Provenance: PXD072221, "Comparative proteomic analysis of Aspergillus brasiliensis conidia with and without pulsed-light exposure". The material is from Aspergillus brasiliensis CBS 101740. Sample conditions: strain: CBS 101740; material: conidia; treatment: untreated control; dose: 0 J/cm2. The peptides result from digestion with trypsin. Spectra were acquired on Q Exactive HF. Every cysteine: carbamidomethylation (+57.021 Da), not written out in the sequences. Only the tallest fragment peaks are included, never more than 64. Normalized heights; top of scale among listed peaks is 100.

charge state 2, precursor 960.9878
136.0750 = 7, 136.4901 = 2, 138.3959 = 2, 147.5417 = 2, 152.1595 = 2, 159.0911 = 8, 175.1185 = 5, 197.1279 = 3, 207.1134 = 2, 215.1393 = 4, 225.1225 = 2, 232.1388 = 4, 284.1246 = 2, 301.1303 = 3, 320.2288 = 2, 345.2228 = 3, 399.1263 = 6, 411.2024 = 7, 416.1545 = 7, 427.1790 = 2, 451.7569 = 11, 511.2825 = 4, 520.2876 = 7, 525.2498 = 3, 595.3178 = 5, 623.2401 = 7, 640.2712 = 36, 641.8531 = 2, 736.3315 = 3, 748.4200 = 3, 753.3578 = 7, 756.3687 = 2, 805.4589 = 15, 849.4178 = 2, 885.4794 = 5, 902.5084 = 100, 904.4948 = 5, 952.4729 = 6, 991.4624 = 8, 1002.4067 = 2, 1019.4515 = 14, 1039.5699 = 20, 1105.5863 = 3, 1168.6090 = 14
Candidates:
1. (pyro)-QLWNDLEHPPISYLGR [near certain, 99%]
PTMs: cyclisation to pyroglutamate on the N-terminus
Molecular formula: C89H129N23O25
Calculated mass: 1919.9530 Da
Mass error: +4.2 ppm
Cleavages seen: 12 of 15
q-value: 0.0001
From protein: linoleate 8R-lipoxygenase (ASPBRDRAFT_127895, A0A1L9UH05)
Location: 111-126
Taxon: Aspergillus brasiliensis
Order not shown by the fragments: Q1-L2, P10-I11, S12-Y13
Marked peaks:
175.1185	y1
232.1388	y2
345.2228	y3
595.3178	y5
805.4589	y7
902.5084	y8
451.7569	y8^2
1039.5699	y9
520.2876	y9^2
1168.6090	y10
225.1225	b2
411.2024	b3
525.2498	b4
640.2712	b5
753.3578	b6
1019.4515	b8
885.4794	y8-NH3
511.2825	y9-H2O^2
207.1134	b2-H2O
623.2401	b5-NH3
736.3315	b6-NH3
197.1279	a2
991.4624	a8
952.4729	precursor-NH3^2
301.1303	int(WN)
416.1545	int(WND)
136.0750	immonium Y
159.0911	immonium W